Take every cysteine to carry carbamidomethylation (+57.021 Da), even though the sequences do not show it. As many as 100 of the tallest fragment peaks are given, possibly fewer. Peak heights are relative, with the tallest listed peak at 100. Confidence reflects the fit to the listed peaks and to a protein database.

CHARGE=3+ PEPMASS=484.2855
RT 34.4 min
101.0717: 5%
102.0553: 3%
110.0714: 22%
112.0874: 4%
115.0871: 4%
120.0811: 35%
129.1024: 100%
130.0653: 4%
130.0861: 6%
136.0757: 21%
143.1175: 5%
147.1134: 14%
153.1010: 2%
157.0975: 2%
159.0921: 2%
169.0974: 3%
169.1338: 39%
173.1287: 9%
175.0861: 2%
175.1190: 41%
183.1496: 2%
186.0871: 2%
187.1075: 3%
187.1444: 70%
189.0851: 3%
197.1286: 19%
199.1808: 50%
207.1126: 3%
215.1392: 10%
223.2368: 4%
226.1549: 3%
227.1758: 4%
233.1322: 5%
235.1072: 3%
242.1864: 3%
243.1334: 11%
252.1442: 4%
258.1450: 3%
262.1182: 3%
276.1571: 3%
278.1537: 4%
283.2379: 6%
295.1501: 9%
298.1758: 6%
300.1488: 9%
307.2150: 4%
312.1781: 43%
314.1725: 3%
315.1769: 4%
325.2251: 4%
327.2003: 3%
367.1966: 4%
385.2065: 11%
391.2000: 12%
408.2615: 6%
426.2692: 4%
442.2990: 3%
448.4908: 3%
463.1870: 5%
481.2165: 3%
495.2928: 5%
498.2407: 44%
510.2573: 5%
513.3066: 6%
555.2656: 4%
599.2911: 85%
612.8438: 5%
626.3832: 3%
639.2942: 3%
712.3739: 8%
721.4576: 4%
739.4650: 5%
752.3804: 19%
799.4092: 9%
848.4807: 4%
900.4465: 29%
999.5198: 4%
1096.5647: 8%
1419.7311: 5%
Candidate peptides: {"LIKPVTSITGEHR": "99%"}
Formula: C64H111N19O19
Calculated mass: 1449.8304 Da
Precursor mass error: +3.0 ppm
Explained intensity: 62%
Bonds covered: 10 of 12
From protein: Flavin reductase like domain-containing protein (TPE_2582, S6A969)
Observed mass: 1449.835 Da
Order not shown by the fragments: G10-E11
Marked peaks: 102.0553 = imm. E, 110.0714 = imm. H, 112.0874 = imm. R-NH3, 169.1338 = b3-H2O^2+, 175.1190 = y1, 187.1444 = internal-IT-CO, 189.0851 = internal-TS, 197.1286 = internal-PV, 199.1808 = a2, 215.1392 = internal-IT, 226.1549 = internal-KP, 227.1758 = b2, 242.1864 = internal-IK, 295.1501 = y2-NH3, 298.1758 = internal-PVT, 300.1488 = y5^2+, 312.1781 = y2, 325.2251 = internal-KPV, 385.2065 = internal-PVTS, 391.2000 = y7-H2O^2+, 426.2692 = internal-KPVT, 481.2165 = y4-NH3, 498.2407 = y4, 599.2911 = y5, 612.8438 = y11^2+, 712.3739 = y6, 721.4576 = b7-H2O, 739.4650 = b7, 799.4092 = y7, 900.4465 = y8, 999.5198 = y9, 1096.5647 = y10

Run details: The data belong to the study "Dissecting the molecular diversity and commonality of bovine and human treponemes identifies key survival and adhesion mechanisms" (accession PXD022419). Digestion of the proteins employed trypsin. Instrument: Q Exactive.